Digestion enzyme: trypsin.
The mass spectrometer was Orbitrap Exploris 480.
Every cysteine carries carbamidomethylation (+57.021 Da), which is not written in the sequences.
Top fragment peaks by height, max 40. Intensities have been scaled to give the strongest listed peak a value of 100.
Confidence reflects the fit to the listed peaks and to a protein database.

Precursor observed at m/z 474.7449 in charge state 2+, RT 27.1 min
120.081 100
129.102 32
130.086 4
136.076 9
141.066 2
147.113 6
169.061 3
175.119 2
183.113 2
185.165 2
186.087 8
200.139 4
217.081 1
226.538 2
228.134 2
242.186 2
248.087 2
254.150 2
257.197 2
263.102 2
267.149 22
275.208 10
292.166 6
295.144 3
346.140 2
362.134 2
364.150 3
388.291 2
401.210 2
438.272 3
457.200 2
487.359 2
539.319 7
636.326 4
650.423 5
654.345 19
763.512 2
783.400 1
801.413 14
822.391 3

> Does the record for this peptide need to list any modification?
Nope.

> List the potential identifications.
FFDTYKK 0.99

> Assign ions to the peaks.
120.081,immonium F
129.102,y1-18
130.086,y1-17
136.076,immonium Y
147.113,y1
217.081,DT internal
257.197,y2-18
263.102,FD internal
267.149,a2
275.208,y2
292.166,YK internal
295.144,b2
346.140,FDT-18 internal
364.150,FDT internal
401.210,y6^2
438.272,y3
539.319,y4
654.345,y5
783.400,y6-18
801.413,y6
Likely co-fragmented peptide: ANIYVLKK (2+), giving b2 186.087, y3 388.291, y4 487.359, y5 650.423, y6 763.512